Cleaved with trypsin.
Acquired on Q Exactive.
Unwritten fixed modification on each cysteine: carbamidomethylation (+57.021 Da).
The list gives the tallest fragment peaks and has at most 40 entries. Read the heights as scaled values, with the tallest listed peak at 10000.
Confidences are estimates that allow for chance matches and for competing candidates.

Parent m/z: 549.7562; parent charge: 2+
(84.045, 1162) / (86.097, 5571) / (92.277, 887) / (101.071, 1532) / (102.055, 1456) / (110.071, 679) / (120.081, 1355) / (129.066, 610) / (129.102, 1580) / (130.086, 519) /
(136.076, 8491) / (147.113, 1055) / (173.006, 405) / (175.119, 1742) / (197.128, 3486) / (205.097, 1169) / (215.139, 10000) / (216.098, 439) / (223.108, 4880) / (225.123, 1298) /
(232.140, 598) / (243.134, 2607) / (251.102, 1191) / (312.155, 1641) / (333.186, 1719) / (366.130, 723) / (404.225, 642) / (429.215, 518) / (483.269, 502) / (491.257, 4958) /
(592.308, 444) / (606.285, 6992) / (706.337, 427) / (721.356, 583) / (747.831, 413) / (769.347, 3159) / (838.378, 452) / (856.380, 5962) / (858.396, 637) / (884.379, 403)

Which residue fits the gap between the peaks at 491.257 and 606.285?
For a gap of 115.028, the match is aspartate (D), with residue mass 115.027.

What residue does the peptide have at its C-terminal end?
That is arginine (R).

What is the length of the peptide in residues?
10 residues.

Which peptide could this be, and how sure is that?
1) ELSYDSATGR	99%

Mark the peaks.
- y1 +R, 175.12
- y2 +G, 232.14
- y3 +T, 333.19
- y4 +A, 404.23
- y5 +S, 491.26
- y6 +D, 606.29
- y7 +Y, 769.35
- y8 +S, 856.38
- b2 +EL, 243.13
- b2-H2O, 225.12
- b3-H2O, 312.16
- a1, 102.06
- a2, 215.14
- int(SY-CO), 223.11
- int(SY), 251.10
- int(SYD), 366.13
- Imm-E-H2O, 84.05
- Imm-L/I, 86.10
- Imm-Y, 136.08

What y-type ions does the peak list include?
y1, y2, y3, y4, y5, y6, y7 and y8.